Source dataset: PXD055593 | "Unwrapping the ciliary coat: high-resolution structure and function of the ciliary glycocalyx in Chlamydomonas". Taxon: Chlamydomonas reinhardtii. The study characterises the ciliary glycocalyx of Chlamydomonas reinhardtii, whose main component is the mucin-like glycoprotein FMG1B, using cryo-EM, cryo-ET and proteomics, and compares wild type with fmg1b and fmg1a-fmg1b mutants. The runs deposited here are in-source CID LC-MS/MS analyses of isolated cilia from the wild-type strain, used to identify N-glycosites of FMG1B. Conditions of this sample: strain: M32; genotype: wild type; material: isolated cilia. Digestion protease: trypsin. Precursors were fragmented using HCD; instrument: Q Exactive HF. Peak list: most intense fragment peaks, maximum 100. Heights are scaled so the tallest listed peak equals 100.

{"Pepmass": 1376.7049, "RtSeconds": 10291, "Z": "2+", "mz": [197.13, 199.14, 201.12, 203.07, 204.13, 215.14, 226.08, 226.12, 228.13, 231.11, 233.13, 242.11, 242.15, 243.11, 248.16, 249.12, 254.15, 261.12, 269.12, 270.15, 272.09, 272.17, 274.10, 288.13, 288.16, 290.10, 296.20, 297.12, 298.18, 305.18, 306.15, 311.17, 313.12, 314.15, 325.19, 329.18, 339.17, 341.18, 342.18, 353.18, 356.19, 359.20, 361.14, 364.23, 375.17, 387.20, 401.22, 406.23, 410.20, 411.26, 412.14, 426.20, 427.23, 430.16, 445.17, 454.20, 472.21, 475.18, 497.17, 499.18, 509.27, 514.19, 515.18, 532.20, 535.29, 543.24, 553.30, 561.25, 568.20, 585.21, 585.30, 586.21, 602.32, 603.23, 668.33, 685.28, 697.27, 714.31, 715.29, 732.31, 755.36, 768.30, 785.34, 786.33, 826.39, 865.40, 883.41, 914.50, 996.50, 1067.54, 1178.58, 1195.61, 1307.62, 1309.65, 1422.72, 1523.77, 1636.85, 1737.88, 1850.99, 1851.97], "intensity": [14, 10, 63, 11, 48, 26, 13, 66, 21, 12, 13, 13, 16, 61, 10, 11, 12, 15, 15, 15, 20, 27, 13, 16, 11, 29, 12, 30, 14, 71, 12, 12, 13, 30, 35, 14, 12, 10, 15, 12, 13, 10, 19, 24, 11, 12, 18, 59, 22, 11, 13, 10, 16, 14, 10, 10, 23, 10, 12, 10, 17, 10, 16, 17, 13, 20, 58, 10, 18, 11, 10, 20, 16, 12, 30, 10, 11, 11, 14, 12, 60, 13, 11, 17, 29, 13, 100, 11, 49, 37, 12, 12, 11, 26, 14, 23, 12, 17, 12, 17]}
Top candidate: SISSDANGAVLTLTLNQALGASDFTTGK
Match confidence: 99%
Close rivals: n/a
PTMs: none; Elemental formula: C117H194N32O44; Calculated monoisotopic mass: 2751.3927 Da; Precursor error: +0.9 ppm; Explained intensity: 61%; Bonds covered: 18 of 27
Identified fragments: 204.13 -> y2; 305.18 -> y3; 406.23 -> y4; 553.30 -> y5; 668.33 -> y6; 755.36 -> y7; 826.39 -> y8; 883.41 -> y9; 996.50 -> y10; 1067.54 -> y11; 1309.65 -> y13; 1422.72 -> y14; 1523.77 -> y15; 1636.85 -> y16; 1850.99 -> y18; 201.12 -> b2; 288.16 -> b3; 561.25 -> b6; 535.29 -> y5-H2O; 865.40 -> y9-H2O; 1178.58 -> y12-NH3; 270.15 -> b3-H2O; 472.21 -> b5-H2O; 543.24 -> b6-H2O; 714.31 -> b8-H2O; 715.29 -> b8-NH3; 785.34 -> b9-H2O; 786.33 -> b9-NH3; 1851.97 -> b19-H2O; 197.13 -> internal LT-H2O; 203.07 -> internal SD; 215.14 -> internal LT; 228.13 -> internal LN; 231.11 -> internal FT-H2O; 242.15 -> internal ALG; 243.11 -> internal NQ; 249.12 -> internal FT; 272.09 -> internal SSD-H2O; 274.10 -> internal SDA; 290.10 -> internal SSD; 311.17 -> internal TLN-H2O; 314.15 -> internal NQA; 329.18 -> internal TLN; 342.18 -> internal NGAV; 356.19 -> internal LNQ; 361.14 -> internal SSDA; 427.23 -> internal LNQA